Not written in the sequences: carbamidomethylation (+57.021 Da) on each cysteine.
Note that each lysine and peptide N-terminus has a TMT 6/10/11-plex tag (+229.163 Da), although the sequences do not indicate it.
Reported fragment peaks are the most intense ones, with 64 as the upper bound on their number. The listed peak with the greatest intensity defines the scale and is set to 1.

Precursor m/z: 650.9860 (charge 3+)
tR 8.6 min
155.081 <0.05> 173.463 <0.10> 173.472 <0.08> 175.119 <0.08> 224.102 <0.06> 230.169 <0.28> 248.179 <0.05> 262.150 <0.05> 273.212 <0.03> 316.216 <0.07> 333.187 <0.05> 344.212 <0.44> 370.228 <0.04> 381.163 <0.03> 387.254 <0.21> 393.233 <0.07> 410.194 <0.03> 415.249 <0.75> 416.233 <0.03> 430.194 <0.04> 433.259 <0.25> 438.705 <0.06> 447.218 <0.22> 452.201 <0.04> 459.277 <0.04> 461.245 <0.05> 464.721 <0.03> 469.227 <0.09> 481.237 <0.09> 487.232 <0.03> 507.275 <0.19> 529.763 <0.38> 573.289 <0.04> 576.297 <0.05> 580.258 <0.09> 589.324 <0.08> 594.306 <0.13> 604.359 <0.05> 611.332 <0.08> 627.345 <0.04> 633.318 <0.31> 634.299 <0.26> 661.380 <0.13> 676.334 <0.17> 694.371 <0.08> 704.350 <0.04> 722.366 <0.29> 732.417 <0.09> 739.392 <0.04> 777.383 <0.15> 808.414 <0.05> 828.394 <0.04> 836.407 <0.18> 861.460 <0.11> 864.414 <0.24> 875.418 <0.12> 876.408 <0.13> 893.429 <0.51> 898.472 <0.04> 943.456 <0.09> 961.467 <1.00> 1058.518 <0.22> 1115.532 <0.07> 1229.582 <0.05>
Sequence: YNSQNGPPSTSQQASR (secure)
Formula: C77[13C]4H128N25[15N]O30
Theoretical neutral mass: 1949.9394 Da
Intensity explained: 54%
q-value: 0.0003
Source protein: EDC4-like protein pdc1 beta-propeller domain-containing protein (CTHT_0007720, G0RYS4)
Taxon: Chaetomium thermophilum
Measured neutral mass: 1949.936 Da
Order taken from the database: S11-Q12
Peak identities:
961.467: y9+
893.429: b6+
529.763: y10++
722.366: b4+
230.169: intact tag
864.414: y8+
1058.518: y10+
507.275: b2+
836.407: b5+
676.334: y6+
777.383: y7+
594.306: b3+
876.408: b6-NH3+
875.418: b6-H2O+
943.456: y9-H2O+
481.237: y9++
694.371: a4+
175.119: y1+
1115.532: y11+
393.233: b1+
155.081: GP internal
262.150: y2+
461.245: y4+
808.414: a5+
1229.582: y12+
576.297: b3-H2O+
333.187: y3+
704.350: b4-H2O+

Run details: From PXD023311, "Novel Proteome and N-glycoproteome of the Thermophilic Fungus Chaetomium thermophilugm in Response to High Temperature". Species sampled: Thermochaetoides thermophila. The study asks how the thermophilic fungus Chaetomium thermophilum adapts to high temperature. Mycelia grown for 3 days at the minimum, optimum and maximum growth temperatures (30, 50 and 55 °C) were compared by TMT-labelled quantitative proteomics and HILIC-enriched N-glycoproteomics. Conditions of this sample: strain: CGMCC 3.17990; material: mycelium; medium: CCM medium; time: 3 days growth; temperature: 30, 50 and 55 °C mixed in one TMT set; fraction: 6. The protease used was trypsin. Instrument: Q Exactive Plus; fragmentation: HCD.